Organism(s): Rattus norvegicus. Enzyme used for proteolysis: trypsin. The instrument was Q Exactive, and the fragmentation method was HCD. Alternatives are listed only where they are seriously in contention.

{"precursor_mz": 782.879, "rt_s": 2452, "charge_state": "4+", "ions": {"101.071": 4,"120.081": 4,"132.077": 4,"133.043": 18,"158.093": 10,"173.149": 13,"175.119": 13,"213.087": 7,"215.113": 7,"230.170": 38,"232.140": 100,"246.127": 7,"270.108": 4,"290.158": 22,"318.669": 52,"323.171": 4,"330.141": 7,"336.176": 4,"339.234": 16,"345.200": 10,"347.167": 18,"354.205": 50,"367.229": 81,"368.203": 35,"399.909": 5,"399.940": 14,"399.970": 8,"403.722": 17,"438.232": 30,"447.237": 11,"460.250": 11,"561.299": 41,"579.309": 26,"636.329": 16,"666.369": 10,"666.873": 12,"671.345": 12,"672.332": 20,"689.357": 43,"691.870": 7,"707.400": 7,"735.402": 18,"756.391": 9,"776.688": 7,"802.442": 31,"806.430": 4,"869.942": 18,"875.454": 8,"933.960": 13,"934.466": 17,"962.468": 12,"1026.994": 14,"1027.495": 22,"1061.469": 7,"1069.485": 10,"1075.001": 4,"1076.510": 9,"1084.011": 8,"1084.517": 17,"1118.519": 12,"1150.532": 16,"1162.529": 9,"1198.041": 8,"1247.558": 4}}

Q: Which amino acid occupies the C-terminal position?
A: R = arginine.

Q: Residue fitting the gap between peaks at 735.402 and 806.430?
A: Delta = 71.028; match: alanine (A) (residue mass 71.037).

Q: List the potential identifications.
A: (+229.16)-HPDGVASVSFREPEEADNC(+57.02)IQTLDGR (0.99)

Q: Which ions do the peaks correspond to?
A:
- 101.071: imm Q
- 120.081: imm F
- 133.043: imm C(cam)
- 158.093: y1-NH3+
- 175.119: y1+
- 213.087: PD internal
- 215.113: y2-NH3+
- 230.170: tag ion
- 232.140: y2+
- 270.108: PDG internal
- 290.158: b3++
- 318.669: b4++
- 330.141: y3-NH3+
- 336.176: y6-H2O++
- 339.234: a1+
- 347.167: y3+
- 367.229: b1+
- 368.203: b5++
- 403.722: b6++
- 438.232: b7-H2O++
- 447.237: b7++
- 460.250: y4+
- 561.299: y5+
- 579.309: b3+
- 636.329: b4+
- 671.345: y6-H2O+
- 672.332: y6-NH3+
- 689.357: y6+
- 691.870: b11++
- 707.400: a5+
- 735.402: b5+
- 756.391: b12++
- 802.442: y7+
- 806.430: b6+
- 875.454: b7-H2O+
- 933.960: b15++
- 934.466: b15++ M+1
- 962.468: y8+
- 1026.994: b17++
- 1027.495: b17++ M+1
- 1075.001: b18-H2O++
- 1076.510: y9+
- 1084.011: b18++
- 1084.517: b18++ M+1
- 1118.519: y19++

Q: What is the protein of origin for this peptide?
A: 17S U2 SnRNP complex component HTATSF1 (Htatsf1, A6KSQ2), residues 310 to 335.

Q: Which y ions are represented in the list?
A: y1, y2, y3, y4, y5, y6, y7, y8, y9 and y19.